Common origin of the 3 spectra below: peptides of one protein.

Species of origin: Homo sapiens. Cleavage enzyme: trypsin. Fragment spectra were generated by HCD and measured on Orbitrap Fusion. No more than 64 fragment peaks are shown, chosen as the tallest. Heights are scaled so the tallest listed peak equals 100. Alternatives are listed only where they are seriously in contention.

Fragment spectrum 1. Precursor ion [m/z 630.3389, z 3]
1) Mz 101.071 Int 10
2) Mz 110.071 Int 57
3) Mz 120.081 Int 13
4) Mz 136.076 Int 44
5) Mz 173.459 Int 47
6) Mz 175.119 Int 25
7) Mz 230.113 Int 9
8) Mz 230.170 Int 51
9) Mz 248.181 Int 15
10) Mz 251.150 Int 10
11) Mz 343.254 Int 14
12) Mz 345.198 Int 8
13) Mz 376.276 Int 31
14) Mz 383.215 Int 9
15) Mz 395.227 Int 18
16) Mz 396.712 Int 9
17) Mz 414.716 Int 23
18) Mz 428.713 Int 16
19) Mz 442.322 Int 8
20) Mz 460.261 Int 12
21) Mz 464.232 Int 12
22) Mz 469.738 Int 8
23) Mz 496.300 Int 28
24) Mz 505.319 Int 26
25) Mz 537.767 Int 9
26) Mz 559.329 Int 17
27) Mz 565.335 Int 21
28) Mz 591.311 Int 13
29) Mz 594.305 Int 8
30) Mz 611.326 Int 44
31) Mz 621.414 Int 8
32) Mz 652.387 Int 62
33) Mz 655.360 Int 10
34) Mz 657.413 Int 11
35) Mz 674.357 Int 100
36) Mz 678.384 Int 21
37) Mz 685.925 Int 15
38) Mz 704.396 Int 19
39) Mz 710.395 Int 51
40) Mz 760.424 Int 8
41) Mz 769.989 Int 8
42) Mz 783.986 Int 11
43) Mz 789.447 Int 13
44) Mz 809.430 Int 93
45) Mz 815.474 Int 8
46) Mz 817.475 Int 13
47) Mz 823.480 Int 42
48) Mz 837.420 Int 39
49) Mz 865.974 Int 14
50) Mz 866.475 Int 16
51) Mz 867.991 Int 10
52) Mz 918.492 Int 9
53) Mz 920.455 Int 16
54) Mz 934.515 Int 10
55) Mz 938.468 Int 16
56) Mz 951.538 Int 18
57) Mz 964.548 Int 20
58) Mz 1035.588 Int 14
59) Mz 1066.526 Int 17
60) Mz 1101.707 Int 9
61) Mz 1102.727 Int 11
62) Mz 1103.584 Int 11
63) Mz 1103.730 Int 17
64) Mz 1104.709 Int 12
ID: [+229.1629]-TEVN[+0.9840]YTQLVDLHAR, 99%
What each peak is: {"101.071": "Imm-Q", "110.071": "Imm-H", "136.076": "Imm-Y", "175.119": "y1", "230.113": "internal TQ", "230.170": "tag ion", "251.150": "internal LH", "383.215": "y3", "460.261": "b2", "496.300": "y4", "559.329": "b3", "594.305": "y5-NH3", "611.326": "y5", "674.357": "b4", "710.395": "y6", "809.430": "a5", "823.480": "y7", "837.420": "b5", "920.455": "b6-H2O", "934.515": "y8-NH3", "938.468": "b6", "951.538": "y8", "1066.526": "b7"}

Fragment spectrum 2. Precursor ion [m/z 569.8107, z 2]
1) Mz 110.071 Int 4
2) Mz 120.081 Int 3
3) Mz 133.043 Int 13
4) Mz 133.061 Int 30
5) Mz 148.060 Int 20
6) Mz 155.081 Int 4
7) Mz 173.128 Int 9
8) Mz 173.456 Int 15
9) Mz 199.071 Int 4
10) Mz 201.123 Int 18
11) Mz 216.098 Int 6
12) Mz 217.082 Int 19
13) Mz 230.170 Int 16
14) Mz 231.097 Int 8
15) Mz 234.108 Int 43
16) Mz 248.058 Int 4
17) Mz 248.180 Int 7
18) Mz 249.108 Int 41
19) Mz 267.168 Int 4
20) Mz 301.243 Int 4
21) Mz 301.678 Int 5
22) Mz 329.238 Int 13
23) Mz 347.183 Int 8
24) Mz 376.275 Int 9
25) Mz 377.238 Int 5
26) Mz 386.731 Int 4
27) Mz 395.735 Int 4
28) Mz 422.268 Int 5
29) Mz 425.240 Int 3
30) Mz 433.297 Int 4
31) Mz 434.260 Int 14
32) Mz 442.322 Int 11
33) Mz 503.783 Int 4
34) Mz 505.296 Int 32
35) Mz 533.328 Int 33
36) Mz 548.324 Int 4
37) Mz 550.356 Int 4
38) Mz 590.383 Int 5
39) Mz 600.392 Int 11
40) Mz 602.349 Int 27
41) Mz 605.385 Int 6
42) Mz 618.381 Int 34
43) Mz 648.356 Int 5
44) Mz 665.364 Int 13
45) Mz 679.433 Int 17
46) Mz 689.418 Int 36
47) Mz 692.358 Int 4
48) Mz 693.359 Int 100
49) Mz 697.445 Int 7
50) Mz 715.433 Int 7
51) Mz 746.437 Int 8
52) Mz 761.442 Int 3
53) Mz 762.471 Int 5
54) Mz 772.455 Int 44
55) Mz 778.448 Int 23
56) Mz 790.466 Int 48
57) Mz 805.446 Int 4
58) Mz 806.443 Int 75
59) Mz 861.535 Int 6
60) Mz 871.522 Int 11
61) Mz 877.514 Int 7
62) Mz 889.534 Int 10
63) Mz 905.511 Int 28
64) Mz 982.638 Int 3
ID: [+229.1629]-GFVC[+57.0215]IVTN, 98%
What each peak is: {"120.081": "Imm-F", "133.043": "Imm-C(cam)", "133.061": "y1", "216.098": "y2-H2O", "217.082": "y2-NH3", "230.170": "tag ion", "234.108": "y2", "434.260": "b2", "533.328": "b3", "665.364": "a4", "693.359": "b4", "778.448": "a5", "806.443": "b5", "877.514": "a6", "905.511": "b6"}

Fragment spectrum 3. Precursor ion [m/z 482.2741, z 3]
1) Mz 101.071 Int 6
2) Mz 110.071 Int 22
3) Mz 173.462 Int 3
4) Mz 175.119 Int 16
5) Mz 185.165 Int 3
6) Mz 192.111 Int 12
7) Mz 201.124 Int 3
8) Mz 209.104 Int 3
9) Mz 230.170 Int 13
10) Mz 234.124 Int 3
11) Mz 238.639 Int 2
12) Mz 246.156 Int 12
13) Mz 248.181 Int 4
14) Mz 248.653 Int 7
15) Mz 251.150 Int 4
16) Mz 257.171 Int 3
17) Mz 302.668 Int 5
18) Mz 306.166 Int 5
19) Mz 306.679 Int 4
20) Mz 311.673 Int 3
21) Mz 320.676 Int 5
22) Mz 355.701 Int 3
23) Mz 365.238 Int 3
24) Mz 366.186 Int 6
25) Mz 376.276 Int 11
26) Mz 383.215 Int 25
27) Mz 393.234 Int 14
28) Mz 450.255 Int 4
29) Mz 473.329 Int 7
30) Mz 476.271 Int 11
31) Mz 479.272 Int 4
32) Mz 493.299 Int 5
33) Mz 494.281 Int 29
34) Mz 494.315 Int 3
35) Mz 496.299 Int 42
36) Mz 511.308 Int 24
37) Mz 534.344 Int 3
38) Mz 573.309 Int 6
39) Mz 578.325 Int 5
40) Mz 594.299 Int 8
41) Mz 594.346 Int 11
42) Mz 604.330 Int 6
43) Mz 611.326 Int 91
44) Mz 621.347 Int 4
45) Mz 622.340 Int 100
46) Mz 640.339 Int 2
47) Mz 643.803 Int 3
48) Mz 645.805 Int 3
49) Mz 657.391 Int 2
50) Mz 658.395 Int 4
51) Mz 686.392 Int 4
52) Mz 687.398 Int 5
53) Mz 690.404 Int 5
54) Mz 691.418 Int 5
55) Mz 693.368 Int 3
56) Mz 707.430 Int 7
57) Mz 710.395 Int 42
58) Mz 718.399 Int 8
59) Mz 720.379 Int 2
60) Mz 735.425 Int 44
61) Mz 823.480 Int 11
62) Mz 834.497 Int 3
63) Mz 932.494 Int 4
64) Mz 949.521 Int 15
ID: [+229.1629]-YTQLVDLHAR, 99%
What each peak is: {"101.071": "Imm-Q", "110.071": "Imm-H", "175.119": "y1", "192.111": "y3²⁺", "209.104": "internal HA", "230.170": "tag ion", "246.156": "y2", "248.653": "y4²⁺", "251.150": "internal LH", "306.166": "y5²⁺", "355.701": "y6²⁺", "365.238": "a1", "366.186": "y3-NH3", "383.215": "y3", "393.234": "b1", "476.271": "y8²⁺", "479.272": "y4-NH3", "494.281": "b2", "496.299": "y4", "594.299": "y5-NH3", "594.346": "a3", "604.330": "b3-H2O", "611.326": "y5", "622.340": "b3", "693.368": "y6-NH3", "707.430": "a4", "710.395": "y6", "718.399": "b4-NH3", "735.425": "b4", "823.480": "y7", "834.497": "b5", "932.494": "b6-NH3", "949.521": "b6"}

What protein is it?
Phospholipid hydroperoxide glutathione peroxidase GPX4 (GPX4, P36969).

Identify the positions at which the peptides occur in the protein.
GFVCIVTN (61-68), TEVNYTQLVDLHAR (76-89), YTQLVDLHAR (80-89).

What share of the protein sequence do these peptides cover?
A total of 22 of 197 residues (11%).